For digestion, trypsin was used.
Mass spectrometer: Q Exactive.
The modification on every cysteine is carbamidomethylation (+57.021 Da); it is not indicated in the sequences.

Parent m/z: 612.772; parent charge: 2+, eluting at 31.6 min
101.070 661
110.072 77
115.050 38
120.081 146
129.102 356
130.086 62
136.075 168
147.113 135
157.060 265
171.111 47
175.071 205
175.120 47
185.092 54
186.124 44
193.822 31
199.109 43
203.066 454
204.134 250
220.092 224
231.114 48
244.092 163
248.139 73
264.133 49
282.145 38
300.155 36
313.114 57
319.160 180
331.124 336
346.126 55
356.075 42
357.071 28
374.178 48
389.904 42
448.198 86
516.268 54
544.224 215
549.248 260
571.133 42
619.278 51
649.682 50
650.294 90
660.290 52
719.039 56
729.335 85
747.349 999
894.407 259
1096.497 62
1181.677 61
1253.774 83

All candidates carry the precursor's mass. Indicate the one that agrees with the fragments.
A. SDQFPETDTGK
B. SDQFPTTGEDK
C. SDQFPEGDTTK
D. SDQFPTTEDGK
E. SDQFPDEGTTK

Candidate D. Compare the matched b and y ions: 8 for A, 9 for B, 7 for C, 11 for D and 7 for E.

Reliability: 99%
Assignments: 747.349 -> y7 | 101.070 -> Q immonium | 203.066 -> b2 | 129.102 -> y1-18 | 331.124 -> b3 | 549.248 -> y5 | 894.407 -> y8 | 204.134 -> y2 | 544.224 -> internal-PTTED | 175.071 -> a2 | 319.160 -> y3 | 244.092 -> internal-DQ | 120.081 -> F immonium | 147.113 -> y1 | 650.294 -> y6 | 448.198 -> y4 | 729.335 -> y7-18 | 130.086 -> y1-17 | 313.114 -> b3-18 | 346.126 -> internal-TED | 374.178 -> y7^2 | 171.111 -> internal-PT-28 | 186.124 -> y2-18 | 199.109 -> internal-PT | 282.145 -> internal-PTT-18 | 300.155 -> internal-PTT